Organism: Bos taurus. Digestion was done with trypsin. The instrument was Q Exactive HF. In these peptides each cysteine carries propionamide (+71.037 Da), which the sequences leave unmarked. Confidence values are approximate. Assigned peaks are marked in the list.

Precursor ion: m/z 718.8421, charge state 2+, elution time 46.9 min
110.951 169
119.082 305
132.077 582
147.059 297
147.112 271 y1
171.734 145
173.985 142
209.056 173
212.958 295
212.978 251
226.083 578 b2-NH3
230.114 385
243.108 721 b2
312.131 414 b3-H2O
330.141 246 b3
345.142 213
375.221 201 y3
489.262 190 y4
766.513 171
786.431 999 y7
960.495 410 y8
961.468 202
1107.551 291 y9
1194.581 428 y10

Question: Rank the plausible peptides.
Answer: NQSFCPTVNLDK (confidence 0.99)

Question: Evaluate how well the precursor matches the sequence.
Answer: Using the theoretical m/z of 718.8456, one obtains an error of -4.8 ppm.

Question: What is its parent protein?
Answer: Large ribosomal subunit protein uL15 (RPL27A, Q56K03), residues 66 to 77; it is shared, with other genes numbering 2.

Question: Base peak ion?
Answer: m/z 786.431 is assigned as y7, that is, the last 7 residues (PTVNLDK), charge 1+.